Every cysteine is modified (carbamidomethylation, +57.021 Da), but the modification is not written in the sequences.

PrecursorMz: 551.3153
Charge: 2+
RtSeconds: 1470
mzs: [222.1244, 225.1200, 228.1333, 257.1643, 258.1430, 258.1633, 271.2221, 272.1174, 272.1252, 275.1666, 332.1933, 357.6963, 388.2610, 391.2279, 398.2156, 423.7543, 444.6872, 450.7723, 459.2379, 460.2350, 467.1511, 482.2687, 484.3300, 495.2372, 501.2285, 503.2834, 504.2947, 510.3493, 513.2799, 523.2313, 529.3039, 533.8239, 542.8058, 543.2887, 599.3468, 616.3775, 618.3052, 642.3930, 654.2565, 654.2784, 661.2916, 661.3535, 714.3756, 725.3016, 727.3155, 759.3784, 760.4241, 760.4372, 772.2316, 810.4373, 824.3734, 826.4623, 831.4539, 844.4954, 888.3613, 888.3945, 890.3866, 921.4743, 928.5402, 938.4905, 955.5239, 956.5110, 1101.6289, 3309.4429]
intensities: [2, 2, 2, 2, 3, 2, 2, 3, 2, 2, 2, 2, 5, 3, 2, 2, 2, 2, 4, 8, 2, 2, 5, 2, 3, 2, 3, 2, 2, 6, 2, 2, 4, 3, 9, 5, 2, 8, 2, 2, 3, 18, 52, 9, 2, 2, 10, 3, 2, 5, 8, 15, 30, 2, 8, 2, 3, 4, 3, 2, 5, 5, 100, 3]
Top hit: RITIDDIQK - 99%
Molecular formula: C47H84N14O16
Calculated monoisotopic mass: 1100.6190 Da
Intensity explained: 48%
Bonds covered: 5 of 8
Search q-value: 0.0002
Protein: Chromosomal replication initiator protein DnaA (dnaA, B8GWW5)
Species: Caulobacter vibrioides
Ion assignments:
258.1430 y2-NH3+
275.1666 y2+
357.6963 b6++
388.2610 y3+
484.3300 b4+
503.2834 y4+
542.8058 p-NH3++
599.3468 b5+
618.3052 y5+
714.3756 b6+
810.4373 b7-NH3+
938.4905 b8-NH3+
955.5239 b8+
1101.6289 p+
Further peaks fit a co-eluting peptide: DGVAVTVEAGGK (2+), giving b3+ 272.1252, y4+ 332.1933, y7+ 661.3535, y8+ 760.4241, y9+ 831.4539

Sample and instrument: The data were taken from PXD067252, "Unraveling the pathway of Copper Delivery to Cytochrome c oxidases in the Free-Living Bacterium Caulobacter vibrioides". Source organism: Caulobacter vibrioides NA1000. Sample conditions: strain: NA1000; material: whole cells. The digestion used trypsin. Instrument for these spectra: timsTOF Pro.